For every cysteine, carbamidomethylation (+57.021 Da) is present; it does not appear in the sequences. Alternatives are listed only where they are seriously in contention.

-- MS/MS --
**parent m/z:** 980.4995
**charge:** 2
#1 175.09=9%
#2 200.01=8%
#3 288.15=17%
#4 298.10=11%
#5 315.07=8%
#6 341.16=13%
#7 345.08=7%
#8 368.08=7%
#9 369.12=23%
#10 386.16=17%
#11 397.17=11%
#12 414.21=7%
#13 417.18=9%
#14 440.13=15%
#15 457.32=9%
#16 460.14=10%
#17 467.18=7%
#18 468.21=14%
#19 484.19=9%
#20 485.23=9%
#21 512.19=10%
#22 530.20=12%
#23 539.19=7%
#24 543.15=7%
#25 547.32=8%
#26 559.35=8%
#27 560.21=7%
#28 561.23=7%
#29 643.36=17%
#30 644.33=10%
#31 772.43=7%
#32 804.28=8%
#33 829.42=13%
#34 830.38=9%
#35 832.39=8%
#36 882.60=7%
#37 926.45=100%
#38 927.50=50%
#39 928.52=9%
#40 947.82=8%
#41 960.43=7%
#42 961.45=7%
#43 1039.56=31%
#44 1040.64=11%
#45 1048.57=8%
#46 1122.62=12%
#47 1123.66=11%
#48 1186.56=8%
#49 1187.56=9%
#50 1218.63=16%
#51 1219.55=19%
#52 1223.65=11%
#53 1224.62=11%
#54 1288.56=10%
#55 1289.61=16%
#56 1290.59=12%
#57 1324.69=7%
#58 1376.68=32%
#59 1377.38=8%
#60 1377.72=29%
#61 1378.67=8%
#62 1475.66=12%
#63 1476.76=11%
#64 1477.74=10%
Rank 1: QADAVVSAGNSGAAMASALLR (firm)
Modifications: none | Monoisotopic mass: 1958.9844 Da | Precursor mass error: +0.0 ppm | From protein: Phosphate acyltransferase (plsX, Q114K1)
Annotated peaks: 175.09 -> y1, 200.01 -> b2, 288.15 -> y2, 298.10 -> b3-17, 315.07 -> b3, 368.08 -> b4-18, 369.12 -> b4-17, 386.16 -> b4, 467.18 -> b5-18, 468.21 -> b5-17, 485.23 -> b5, 559.35 -> y5, 643.36 -> a7, 832.39 -> y8, 960.43 -> y10, 1039.56 -> b12-18, 1040.64 -> b12-18 iso1, 1218.63 -> y13, 1289.61 -> y14, 1290.59 -> y14 iso1, 1376.68 -> y15, 1475.66 -> y16, 1476.76 -> y16 iso1

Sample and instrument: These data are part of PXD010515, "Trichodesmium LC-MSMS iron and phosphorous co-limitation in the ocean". The sample was prepared from Trichodesmium erythraeum IMS101. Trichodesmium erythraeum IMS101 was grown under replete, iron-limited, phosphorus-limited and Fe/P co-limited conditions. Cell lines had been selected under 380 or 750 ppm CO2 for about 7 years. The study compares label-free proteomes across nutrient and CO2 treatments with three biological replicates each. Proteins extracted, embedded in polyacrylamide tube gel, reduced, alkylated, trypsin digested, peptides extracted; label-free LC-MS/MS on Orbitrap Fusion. Peptides were produced with trypsin as the protease. MS used: Orbitrap Fusion. Fragment m/z values are accurate only to about 0.5.